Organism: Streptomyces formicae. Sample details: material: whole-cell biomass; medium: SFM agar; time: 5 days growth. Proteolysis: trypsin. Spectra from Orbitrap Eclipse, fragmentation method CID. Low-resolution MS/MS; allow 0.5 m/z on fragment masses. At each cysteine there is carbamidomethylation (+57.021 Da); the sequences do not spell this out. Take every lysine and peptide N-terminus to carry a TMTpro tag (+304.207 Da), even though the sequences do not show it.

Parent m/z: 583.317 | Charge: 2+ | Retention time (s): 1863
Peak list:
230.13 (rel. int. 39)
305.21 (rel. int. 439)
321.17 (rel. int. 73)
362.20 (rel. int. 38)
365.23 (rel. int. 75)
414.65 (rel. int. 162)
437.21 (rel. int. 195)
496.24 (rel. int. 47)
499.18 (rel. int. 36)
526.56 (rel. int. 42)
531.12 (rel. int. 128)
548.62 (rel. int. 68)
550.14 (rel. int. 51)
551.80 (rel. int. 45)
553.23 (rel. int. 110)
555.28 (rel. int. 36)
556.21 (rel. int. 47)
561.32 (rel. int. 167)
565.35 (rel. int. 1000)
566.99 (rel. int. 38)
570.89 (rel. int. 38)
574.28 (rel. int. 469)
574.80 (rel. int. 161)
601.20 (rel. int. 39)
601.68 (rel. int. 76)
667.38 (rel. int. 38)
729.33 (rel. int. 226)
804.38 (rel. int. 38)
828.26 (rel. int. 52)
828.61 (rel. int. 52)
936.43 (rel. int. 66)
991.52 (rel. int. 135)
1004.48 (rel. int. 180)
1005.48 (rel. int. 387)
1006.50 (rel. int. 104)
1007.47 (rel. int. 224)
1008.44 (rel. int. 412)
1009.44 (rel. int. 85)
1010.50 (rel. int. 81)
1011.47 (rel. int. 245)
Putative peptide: GHTEVYR
Probability: 0.99
Modifications: only the fixed ones | Elemental formula: C45[13C]7H81N13[15N]2O15 | Theoretical neutral mass: 1164.6212 Da | Share of listed intensity explained: 25% | Bond coverage: 5 of 6 | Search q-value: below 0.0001 | Observed mass: 1164.619 Da
Fragment ions: 437.21 [y3], 667.38 [y5], 804.38 [y6], 362.20 [b1], 499.18 [b2], 729.33 [b4], 828.61 [b5], 414.65 [b5^2+], 991.52 [b6], 321.17 [y2-17], 574.28 [prec-18^2+]